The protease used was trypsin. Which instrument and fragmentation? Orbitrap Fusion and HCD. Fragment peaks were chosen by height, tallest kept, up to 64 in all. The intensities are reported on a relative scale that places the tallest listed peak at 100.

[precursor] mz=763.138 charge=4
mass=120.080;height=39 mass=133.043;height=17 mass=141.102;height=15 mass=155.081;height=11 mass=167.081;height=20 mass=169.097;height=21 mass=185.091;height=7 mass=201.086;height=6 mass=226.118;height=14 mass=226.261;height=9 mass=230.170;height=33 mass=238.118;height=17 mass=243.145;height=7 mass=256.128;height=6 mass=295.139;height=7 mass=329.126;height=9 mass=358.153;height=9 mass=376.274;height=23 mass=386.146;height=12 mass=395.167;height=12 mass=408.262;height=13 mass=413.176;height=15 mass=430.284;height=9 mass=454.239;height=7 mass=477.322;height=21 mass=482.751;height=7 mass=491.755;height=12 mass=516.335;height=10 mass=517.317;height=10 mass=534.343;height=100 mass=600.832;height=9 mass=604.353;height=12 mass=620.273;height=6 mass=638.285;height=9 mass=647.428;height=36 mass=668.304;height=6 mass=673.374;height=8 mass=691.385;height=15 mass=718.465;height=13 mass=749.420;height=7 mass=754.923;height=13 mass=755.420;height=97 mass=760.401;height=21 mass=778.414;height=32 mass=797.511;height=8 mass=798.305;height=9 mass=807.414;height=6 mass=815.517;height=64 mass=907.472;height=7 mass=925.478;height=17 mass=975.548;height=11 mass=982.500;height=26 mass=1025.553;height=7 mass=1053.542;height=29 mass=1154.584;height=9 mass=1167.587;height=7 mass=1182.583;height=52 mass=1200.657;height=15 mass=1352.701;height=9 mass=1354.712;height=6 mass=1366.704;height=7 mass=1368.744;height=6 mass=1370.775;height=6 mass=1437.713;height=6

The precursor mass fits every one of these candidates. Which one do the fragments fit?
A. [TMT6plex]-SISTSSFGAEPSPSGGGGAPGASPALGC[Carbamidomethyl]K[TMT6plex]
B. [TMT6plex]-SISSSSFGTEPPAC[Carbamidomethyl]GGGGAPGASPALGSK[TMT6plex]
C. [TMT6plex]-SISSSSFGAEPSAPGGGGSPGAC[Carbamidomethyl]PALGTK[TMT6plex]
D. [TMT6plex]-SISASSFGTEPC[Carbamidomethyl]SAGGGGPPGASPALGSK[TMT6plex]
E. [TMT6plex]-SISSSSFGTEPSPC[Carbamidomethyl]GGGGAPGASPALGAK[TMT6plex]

It's C: [TMT6plex]-SISSSSFGAEPSAPGGGGSPGAC[Carbamidomethyl]PALGTK[TMT6plex]. The matched b and y ions number 3 for A, 8 for B, 20 for C, 5 for D and 8 for E.

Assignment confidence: 0.99
Fragment assignments:
- 120.080: F immonium
- 133.043: C(cam) immonium
- 141.102: int AP-CO
- 155.081: int PG
- 167.081: int PS-H2O
- 169.097: int AP
- 185.091: int PS
- 201.086: int AE
- 226.118: int APG
- 230.170: tag ion
- 238.118: int PSA-H2O
- 256.128: int PSA
- 329.126: int AC[Carbamidomethyl]P
- 376.274: y1+
- 386.146: int PGAC[Carbamidomethyl]
- 408.262: y6++
- 413.176: int PGGGGS
- 430.284: b2+
- 477.322: y2+
- 516.335: y3-H2O+
- 517.317: b3+
- 534.343: y3+
- 600.832: y10++
- 604.353: b4+
- 647.428: y4+
- 673.374: b5-H2O+
- 691.385: b5+
- 718.465: y5+
- 760.401: b6-H2O+
- 778.414: b6+
- 797.511: y6-H2O+
- 815.517: y6+
- 907.472: b7-H2O+
- 925.478: b7+
- 975.548: y7+
- 982.500: b8+
- 1053.542: b9+
- 1154.584: a10+
- 1182.583: b10+
- 1200.657: y10+
- 1437.713: b13+